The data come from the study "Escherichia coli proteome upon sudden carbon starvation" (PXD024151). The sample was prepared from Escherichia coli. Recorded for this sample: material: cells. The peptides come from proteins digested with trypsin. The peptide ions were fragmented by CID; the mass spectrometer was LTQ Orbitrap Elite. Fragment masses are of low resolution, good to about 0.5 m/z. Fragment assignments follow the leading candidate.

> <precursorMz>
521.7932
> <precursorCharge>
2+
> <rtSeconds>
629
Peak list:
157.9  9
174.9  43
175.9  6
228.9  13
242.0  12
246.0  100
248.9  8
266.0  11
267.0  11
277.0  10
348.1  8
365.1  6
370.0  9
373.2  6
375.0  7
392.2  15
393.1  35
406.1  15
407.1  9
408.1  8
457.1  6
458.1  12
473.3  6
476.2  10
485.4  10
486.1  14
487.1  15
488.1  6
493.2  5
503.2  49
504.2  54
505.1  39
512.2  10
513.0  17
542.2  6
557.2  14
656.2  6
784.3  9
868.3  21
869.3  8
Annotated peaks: y1 = 174.9; y4 = 503.2; b2 = 242.0; b3 = 370.0; b8 = 868.3; y1-17 = 157.9; y4-17 = 486.1; y5-17 = 557.2; y6-17 = 656.2; y7-17 = 784.3; y7-18^2 = 392.2; a5 = 512.2; b8 isotope = 869.3
Best candidate: LQQVAGRDR
Confidence: probable, 95%
Modified residues: none | Error: +3.7 ppm | Cleavages seen: 4 of 8 | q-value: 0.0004 | Protein match: Chromosome partition protein MukB (mukB, Q8XDG0) | Position in protein: 106-114 | Taxon: Escherichia coli | Measured neutral mass: 1041.572 Da